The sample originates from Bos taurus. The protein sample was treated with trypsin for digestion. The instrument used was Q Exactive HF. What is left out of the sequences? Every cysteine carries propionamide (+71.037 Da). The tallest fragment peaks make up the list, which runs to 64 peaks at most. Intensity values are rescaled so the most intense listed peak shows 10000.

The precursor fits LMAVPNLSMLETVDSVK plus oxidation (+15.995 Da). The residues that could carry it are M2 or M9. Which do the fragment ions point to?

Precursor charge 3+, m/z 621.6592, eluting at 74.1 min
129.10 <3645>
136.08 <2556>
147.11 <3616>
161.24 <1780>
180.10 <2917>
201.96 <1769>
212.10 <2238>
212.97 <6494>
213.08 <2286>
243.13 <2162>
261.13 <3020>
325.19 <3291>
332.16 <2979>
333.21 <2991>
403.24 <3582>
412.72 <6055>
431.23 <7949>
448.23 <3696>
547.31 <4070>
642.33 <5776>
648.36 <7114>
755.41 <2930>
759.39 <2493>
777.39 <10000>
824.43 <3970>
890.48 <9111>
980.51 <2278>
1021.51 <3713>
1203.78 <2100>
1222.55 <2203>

With the modification on M2 there is a fit to b4 at 431.23, b6 at 642.33 and y9 at 1021.51; with it on M9 there is not. The modified residue is M2: LM[+15.9949]AVPNLSMLETVDSVK.

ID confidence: very strong
Peak assignments: 129.10 y1-H2O, 147.11 y1, 212.10 int. PN, 243.13 int. LE, 261.13 b2, 325.19 int. PNL, 332.16 b3, 333.21 y3, 403.24 a4, 431.23 b4, 448.23 y4, 547.31 y5, 642.33 b6, 648.36 y6, 755.41 b7, 759.39 y7-H2O, 777.39 y7, 824.43 b8-H2O, 890.48 y8, 1021.51 y9